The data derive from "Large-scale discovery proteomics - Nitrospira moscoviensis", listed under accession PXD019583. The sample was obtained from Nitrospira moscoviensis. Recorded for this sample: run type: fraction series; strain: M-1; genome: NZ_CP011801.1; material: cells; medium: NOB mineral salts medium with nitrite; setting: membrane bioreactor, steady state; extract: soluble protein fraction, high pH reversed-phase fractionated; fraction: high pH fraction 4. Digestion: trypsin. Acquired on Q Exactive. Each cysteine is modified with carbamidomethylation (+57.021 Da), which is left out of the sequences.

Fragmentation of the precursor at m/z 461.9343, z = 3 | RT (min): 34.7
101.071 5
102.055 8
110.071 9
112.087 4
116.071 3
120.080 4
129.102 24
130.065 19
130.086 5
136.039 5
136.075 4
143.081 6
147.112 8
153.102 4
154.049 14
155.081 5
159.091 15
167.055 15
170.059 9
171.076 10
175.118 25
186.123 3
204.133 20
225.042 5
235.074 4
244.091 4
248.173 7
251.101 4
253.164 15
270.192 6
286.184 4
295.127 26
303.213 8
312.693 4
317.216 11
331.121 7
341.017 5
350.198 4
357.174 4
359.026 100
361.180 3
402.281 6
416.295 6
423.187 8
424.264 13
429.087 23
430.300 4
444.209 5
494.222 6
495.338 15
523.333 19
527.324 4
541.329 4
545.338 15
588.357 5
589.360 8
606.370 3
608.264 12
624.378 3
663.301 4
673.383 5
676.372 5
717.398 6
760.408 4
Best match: IRPGVTSDQLIGK, confident, 99%
Elemental formula: C60H106N18O19
Theoretical neutral mass: 1382.7882 Da
Error: -5.1 ppm
Intensity explained: 35%
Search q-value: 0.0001
Observed mass: 1382.781 Da
Order not fixed by the main ion series: I1-R2, P3-G4, D8-Q9
Identified fragments: 175.118: b3-H2O 2+; 129.102: y1-H2O; 204.133: y2; 523.333: b5; 495.338: a5; 253.164: b2-NH3; 424.264: b4; 317.216: y3; 147.112: y1; 331.121: internal SDQ; 270.192: b2; 444.209: internal SDQL; 130.086: y1-NH3; 673.383: y6; 101.071: Q immonium; 357.174: internal DQL; 541.329: y5-NH3; 760.408: y7; 430.300: y4; 112.087: R-NH3 immonium; 312.693: b6 2+; 186.123: y2-H2O; 606.370: b6-H2O; 624.378: b6